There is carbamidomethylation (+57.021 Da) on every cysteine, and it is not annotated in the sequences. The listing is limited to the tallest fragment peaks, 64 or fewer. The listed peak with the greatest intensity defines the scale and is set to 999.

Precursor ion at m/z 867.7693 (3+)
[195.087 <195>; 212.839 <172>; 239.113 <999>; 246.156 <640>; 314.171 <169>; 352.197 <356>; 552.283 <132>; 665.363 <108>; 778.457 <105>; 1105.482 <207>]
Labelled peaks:
mz,ion
246.156,y2 +AR
1105.482,y9
239.113,b2 +TH
352.197,b3 +I
552.283,b5 +AE
665.363,b6 +I
314.171,int IAE
Best hit: THIAEILKQEGYISEWNVEDAR [highly likely, 90%]
Modifications: none | Chemical formula: C115H177N31O38 | Precursor mass error: -0.4 ppm | Explained intensity: 85% | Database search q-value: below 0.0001 | Observed mass: 2600.286 Da

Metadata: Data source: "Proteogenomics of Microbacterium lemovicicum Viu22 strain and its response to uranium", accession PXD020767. The sample was prepared from Microbacterium sp. LEw-1055. Recorded for this sample: strain: Viu22. Protease for the digest: trypsin. Spectra were acquired on Q Exactive HF.